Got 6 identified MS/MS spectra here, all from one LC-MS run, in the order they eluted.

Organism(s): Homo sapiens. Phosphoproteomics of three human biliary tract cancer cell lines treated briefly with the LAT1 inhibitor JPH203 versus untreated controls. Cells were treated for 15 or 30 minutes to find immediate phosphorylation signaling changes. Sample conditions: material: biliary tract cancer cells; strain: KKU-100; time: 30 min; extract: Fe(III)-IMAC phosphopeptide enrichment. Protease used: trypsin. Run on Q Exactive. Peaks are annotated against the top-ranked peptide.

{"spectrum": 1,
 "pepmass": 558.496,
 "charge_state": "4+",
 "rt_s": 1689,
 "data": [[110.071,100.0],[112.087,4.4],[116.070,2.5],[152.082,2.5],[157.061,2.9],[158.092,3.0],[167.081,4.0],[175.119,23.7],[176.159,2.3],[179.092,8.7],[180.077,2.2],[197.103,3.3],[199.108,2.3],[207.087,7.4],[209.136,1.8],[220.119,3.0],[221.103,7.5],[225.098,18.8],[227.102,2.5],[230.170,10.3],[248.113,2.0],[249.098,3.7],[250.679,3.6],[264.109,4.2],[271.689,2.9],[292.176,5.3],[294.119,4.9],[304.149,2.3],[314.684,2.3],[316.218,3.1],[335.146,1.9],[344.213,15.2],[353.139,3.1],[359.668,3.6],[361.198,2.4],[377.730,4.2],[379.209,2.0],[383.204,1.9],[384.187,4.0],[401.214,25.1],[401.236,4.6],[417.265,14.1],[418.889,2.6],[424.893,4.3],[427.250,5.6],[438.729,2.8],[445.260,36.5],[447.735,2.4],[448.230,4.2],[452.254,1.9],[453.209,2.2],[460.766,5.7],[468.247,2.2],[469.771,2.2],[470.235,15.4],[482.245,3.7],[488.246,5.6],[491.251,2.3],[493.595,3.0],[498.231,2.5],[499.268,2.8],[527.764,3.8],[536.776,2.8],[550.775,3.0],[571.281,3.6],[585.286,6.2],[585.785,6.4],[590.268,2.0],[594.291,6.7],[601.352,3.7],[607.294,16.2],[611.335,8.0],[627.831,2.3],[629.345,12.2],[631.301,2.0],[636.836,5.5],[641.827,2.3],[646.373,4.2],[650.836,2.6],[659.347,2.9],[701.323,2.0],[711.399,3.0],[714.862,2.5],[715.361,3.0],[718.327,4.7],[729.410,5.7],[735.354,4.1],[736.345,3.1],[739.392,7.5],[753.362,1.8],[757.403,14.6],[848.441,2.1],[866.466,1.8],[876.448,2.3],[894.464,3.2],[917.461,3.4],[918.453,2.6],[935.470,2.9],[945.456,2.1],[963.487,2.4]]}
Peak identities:
imm H: 110.071
imm R-NH3: 112.087
y1-NH3: 158.092
y1: 175.119
int. HS-CO: 197.103
int. TP: 199.108
int. HS-H2O: 207.087
int. HS: 225.098
int. PE: 227.102
whole tag: 230.170
y5-H3PO4^2+: 304.149
a1: 316.218
b1: 344.213
y5^2+: 353.139
int. IQH: 379.209
y3-H2O: 383.204
y3-NH3: 384.187
y3: 401.214
a2: 417.265
b2-H2O: 427.250
b6-H2O^2+: 438.729
b2: 445.260
b6^2+: 447.735
y4-H3PO4: 470.235
b7-H3PO4^2+: 482.245
b8-H3PO4^2+: 550.775
b9-H3PO4^2+: 594.291
a4: 601.352
y5-H3PO4: 607.294
b4-H2O: 611.335
b4: 629.345
b10-H3PO4^2+: 650.836
b11-H3PO4^2+: 714.862
b11-H3PO4^2+ 13C: 715.361
a5: 729.410
y6-H3PO4: 735.354
b5-H2O: 739.392
b5: 757.403
y7-H3PO4: 848.441
a6: 866.466
b6-H2O: 876.448
b6: 894.464
y8-H3PO4: 935.470
b7-H3PO4: 963.487
Leading candidate: (tmt)-NTPSQHS(ph)HSIQHS(ph)PER, probability 0.98
Intensity explained: 69%

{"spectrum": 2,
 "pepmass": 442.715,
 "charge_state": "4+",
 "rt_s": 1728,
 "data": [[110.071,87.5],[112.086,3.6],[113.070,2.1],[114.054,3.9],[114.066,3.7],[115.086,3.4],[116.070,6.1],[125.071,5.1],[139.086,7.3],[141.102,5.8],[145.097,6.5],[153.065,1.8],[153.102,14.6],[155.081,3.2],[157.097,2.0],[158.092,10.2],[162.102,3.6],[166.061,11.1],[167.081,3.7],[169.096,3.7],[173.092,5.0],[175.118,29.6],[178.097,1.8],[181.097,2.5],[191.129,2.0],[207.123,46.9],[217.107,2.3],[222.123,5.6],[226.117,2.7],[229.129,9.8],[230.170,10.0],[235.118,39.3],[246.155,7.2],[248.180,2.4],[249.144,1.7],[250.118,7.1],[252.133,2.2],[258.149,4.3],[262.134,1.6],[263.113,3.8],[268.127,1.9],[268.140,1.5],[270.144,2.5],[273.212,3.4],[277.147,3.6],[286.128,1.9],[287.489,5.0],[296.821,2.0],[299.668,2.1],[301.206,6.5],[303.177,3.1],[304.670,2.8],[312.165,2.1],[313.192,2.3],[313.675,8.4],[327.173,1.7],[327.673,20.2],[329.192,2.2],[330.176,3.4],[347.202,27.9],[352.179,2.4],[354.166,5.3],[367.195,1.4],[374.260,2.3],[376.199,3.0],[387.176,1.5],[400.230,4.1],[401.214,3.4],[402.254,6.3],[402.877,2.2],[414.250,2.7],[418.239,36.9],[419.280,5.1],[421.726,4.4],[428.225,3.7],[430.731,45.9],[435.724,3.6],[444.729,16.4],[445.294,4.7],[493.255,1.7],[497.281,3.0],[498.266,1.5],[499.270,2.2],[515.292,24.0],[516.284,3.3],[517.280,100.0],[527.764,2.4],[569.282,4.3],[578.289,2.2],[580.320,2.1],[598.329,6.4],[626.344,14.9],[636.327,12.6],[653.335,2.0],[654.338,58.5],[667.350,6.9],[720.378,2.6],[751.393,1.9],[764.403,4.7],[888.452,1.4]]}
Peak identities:
imm H: 110.071
imm R-NH3: 112.086
int. PA-CO: 141.102
int. AT-CO: 145.097
int. AT-H2O: 155.081
y1-NH3: 158.092
int. PA: 169.096
int. AT: 173.092
y1: 175.118
int. HP-CO: 207.123
y2-NH3: 229.129
whole tag: 230.170
int. HP: 235.118
y2: 246.155
y5-H2O^2+: 249.144
int. PAT-H2O: 252.133
y5^2+: 258.149
int. PAT: 270.144
a1: 273.212
b6^3+: 296.821
y6-H3PO4^2+: 299.668
b1: 301.206
b4^2+: 327.673
y3-H2O: 329.192
y3-NH3: 330.176
y3: 347.202
b5-H2O^2+: 367.195
a2: 374.260
b5^2+: 376.199
y4-H2O: 400.230
y4-NH3: 401.214
b2: 402.254
y4: 418.239
b6-H2O^2+: 435.724
b6^2+: 444.729
b7^2+: 493.255
y5-H2O: 497.281
y5-NH3: 498.266
b3-H2O: 499.270
y5: 515.292
b3: 517.280
b8-H2O^2+: 527.764
b9-H3PO4^2+: 578.289
y6-H3PO4: 598.329
a4: 626.344
b4-H2O: 636.327
b4: 654.338
b5: 751.393
b6: 888.452
Leading candidate: (tmt)-ATDHPHPST(ph)PATAR, probability 0.90; or (tmt)-ATDHPHPS(ph)TPATAR, probability 0.10
Same sequence; the site is what is uncertain.
Intensity explained: 73%

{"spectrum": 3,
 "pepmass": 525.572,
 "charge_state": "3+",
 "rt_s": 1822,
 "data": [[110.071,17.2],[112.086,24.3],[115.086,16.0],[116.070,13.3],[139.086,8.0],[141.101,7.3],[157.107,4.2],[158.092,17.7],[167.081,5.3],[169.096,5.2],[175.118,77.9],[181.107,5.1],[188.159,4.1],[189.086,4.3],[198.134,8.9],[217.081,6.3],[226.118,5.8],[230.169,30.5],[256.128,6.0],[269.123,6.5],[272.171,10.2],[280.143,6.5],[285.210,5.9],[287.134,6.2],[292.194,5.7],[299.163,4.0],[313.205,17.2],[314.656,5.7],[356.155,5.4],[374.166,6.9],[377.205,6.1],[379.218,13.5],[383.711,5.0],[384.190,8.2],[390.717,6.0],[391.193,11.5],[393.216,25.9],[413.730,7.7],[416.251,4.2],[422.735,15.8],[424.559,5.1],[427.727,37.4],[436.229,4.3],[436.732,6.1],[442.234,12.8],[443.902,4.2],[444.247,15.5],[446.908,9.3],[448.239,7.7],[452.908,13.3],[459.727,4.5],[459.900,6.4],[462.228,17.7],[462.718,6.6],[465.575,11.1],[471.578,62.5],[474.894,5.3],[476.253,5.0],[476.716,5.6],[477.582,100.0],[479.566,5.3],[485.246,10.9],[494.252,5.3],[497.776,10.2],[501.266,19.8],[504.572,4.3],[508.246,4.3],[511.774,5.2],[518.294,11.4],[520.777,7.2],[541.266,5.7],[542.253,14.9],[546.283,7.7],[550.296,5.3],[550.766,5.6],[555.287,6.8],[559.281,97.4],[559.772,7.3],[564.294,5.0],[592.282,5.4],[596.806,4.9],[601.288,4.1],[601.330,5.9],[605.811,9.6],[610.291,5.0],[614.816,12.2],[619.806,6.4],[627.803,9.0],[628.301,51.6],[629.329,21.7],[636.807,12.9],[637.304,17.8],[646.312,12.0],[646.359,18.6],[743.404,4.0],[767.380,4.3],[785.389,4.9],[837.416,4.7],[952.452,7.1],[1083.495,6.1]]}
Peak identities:
imm R-NH3: 112.086
y1-H2O: 157.107
y1-NH3: 158.092
y1: 175.118
whole tag: 230.169
int. PAS: 256.128
y5^2+: 280.143
y2-NH3: 287.134
y6-H3PO4^2+: 314.656
y3-NH3: 374.166
b1: 377.205
y3: 391.193
b2-CH4SO: 444.247
b6-H3PO4^2+: 459.727
y4: 462.228
y9-H3PO4^2+: 485.246
b3-CH4SO: 501.266
b2: 508.246
y5-H2O: 541.266
y5-NH3: 542.253
y10-H3PO4^2+: 550.766
y5: 559.281
y6-H3PO4: 628.301
b4-CH4SO: 629.329
Leading candidate: (tmt)-M(ox)MGQRS(ph)PASER, probability 0.98
Intensity explained: 38%

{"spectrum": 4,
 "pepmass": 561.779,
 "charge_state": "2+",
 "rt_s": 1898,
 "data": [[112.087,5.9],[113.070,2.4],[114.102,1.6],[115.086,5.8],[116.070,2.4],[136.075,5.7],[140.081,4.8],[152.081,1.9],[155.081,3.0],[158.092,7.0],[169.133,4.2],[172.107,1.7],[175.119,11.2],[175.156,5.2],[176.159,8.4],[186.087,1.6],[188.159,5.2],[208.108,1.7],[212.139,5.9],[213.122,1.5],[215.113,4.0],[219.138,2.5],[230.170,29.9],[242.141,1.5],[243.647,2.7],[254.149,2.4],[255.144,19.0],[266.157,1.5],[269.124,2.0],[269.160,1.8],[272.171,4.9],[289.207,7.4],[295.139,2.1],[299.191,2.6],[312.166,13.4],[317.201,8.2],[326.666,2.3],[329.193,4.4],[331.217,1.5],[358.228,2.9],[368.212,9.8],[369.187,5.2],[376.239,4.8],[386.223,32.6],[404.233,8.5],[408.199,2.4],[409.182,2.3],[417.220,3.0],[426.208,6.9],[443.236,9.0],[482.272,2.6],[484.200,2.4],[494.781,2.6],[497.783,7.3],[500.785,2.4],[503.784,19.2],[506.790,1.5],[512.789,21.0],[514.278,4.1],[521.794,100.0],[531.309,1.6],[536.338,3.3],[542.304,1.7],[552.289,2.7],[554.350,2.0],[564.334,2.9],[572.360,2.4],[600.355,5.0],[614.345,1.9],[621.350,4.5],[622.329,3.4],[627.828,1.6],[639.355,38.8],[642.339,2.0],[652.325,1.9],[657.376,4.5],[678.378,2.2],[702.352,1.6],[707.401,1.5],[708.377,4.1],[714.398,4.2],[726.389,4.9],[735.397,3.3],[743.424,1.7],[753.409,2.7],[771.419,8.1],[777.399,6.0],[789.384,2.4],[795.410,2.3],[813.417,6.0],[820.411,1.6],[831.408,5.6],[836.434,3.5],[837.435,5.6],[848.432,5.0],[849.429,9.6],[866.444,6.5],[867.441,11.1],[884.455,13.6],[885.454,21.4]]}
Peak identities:
imm R-NH3: 112.087
y1-NH3: 158.092
y1: 175.119
whole tag: 230.170
int. PVG: 254.149
y2-NH3: 255.144
int. GGGP: 269.124
y2: 272.171
a1: 289.207
y3-NH3: 312.166
b1: 317.201
y3: 329.193
y4-NH3: 369.187
b2-H3PO4: 386.223
y5-NH3: 426.208
y5: 443.236
b2: 484.200
precursor-H3PO4^2+: 512.789
y6: 542.304
y7-NH3: 622.329
y7: 639.355
y8-H3PO4: 708.377
b7-H3PO4: 753.409
Leading candidate: (tmt)-SS(ph)PVGGGPR, probability 0.95
Intensity explained: 37%

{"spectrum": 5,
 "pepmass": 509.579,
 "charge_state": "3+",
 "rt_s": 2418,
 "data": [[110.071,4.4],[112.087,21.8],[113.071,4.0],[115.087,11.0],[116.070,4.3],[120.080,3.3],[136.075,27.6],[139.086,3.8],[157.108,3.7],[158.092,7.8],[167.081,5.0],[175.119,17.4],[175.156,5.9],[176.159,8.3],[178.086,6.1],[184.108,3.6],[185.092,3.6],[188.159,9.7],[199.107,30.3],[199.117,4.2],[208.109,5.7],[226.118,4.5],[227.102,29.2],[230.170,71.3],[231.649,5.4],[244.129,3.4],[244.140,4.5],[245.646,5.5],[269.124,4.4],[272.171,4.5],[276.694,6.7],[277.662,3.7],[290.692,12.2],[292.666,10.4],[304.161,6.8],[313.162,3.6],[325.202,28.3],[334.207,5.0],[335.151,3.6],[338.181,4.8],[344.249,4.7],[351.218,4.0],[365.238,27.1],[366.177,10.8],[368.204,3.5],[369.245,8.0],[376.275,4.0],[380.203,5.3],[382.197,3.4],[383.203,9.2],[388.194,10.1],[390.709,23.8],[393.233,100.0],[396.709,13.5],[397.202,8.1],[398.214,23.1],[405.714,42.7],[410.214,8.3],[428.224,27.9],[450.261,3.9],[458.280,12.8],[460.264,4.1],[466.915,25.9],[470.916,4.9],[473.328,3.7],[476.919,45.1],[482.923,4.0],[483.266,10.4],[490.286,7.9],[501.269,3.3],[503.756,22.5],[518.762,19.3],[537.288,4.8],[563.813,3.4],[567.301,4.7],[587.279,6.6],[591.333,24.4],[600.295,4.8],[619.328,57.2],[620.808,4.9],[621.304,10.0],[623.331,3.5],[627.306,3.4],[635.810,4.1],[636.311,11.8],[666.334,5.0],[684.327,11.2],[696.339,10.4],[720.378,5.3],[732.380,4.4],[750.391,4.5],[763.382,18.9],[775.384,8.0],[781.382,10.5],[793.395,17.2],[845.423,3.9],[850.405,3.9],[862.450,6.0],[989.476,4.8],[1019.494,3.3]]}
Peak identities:
imm R-NH3: 112.087
imm Y: 136.075
y1-H2O: 157.108
y1-NH3: 158.092
y1: 175.119
whole tag: 230.170
y2-H3PO4: 244.140
y5-H3PO4^2+: 292.666
a1: 365.238
int. PER: 383.203
b1: 393.233
y7-H3PO4^2+: 405.714
y4-H3PO4: 428.224
precursor-H3PO4^3+: 476.919
b2: 490.286
b6^2+: 501.269
y9-H3PO4^2+: 518.762
a3: 591.333
b3: 619.328
b5: 845.423
Leading candidate: (tmt)-YPEPERPSS(ph)R, probability 0.90; or (tmt)-YPEPERPS(ph)SR, probability 0.05
Same sequence; the site is what is uncertain.
Intensity explained: 45%

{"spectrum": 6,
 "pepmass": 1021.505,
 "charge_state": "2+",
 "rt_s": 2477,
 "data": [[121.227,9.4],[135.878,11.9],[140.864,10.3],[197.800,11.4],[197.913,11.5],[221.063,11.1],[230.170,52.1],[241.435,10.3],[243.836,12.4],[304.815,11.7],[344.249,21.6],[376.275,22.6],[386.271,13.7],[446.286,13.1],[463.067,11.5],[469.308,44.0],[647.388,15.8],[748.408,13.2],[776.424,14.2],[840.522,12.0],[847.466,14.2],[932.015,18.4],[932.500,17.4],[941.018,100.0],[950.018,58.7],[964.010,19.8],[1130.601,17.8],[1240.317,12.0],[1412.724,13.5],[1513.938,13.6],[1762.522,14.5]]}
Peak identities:
whole tag: 230.170
y1: 376.275
b1: 386.271
b2-H3PO4: 469.308
y4: 647.388
y5: 776.424
y8: 1130.601
Leading candidate: (tmt)-RT(ph)PTM(ox)PQEEAAEK(tmt), probability 0.90; or (tmt)-RTPT(ph)M(ox)PQEEAAEK(tmt), probability 0.10
Same sequence; the site is what is uncertain.
Intensity explained: 28%